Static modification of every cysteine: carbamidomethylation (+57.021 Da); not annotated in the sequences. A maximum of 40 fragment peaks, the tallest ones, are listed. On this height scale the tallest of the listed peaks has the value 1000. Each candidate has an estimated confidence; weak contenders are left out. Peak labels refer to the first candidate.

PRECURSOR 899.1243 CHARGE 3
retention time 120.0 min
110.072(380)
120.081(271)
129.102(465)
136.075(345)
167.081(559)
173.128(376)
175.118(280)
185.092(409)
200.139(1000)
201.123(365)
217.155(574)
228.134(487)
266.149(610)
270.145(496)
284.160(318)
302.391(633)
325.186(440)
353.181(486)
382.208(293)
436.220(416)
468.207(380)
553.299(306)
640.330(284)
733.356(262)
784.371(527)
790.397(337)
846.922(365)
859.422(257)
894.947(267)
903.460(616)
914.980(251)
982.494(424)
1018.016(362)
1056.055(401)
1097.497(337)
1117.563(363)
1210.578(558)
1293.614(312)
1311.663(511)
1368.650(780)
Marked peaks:
217.155 y2
1117.563 y11
228.134 b2
784.371 b6
1097.497 b9
1210.578 b10
1368.650 b12
733.356 b13 2+
846.922 b15 2+
903.460 b16 2+
1293.614 b11-H2O
894.947 b16-NH3 2+
200.139 a2
167.081 internal PS-H2O
173.128 internal LS-CO
185.092 internal PS
201.123 internal LS
266.149 internal PSV-H2O
284.160 internal PSV
325.186 internal PLN
382.208 internal GPLN
640.330 internal PLNLSD
110.072 Imm-H
136.075 Imm-Y
Best candidate: NLQQYHPTDITGPLNLSDPSVSTVV
Probability: 0.99
Calculated monoisotopic mass: 2694.3501 Da
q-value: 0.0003

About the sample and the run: Species in the dataset: Mus musculus and Rattus norvegicus. Recorded for this sample: material: brain membrane fraction; treatment: none (input membranes); method: Q Exactive HF-X, HCD top25. The protein sample was treated with trypsin for digestion. Acquired with HCD fragmentation.